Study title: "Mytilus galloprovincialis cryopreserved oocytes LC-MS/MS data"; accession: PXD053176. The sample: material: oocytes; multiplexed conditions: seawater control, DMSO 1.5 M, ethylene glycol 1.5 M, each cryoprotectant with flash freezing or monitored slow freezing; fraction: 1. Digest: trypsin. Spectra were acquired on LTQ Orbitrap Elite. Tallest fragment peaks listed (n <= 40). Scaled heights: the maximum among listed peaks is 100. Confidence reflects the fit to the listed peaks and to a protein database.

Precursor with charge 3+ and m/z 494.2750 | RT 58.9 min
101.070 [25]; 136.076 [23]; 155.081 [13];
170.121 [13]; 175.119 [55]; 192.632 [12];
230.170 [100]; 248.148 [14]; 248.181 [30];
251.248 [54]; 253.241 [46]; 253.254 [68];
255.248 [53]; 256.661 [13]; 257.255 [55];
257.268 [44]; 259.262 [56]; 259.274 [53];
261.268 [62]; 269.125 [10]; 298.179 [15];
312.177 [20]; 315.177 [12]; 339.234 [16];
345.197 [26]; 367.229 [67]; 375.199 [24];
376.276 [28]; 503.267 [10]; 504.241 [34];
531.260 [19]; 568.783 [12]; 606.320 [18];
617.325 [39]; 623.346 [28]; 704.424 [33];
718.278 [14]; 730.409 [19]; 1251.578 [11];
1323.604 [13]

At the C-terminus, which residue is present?
Arginine [R].

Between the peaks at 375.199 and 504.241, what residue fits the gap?
Observed difference: 129.042. Matching residue: glutamate (E). Residue mass: 129.043.

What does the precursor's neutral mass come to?
1479.803 Da [(m/z − 1.00728) × 3].

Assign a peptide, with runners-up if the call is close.
[TMT6plex]-HQQQLIEAER (prob. 0.99)

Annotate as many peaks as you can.
175.12 [y1], 375.20 [y3], 504.24 [y4], 617.33 [y5], 730.41 [y6], 367.23 [b1], 248.15 [b2(2+)], 623.35 [b3], 312.18 [b3(2+)], 606.32 [b3-NH3], 339.23 [a1], 101.07 [imm. Q], 230.17 [tag ion]

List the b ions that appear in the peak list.
b1, b2 and b3.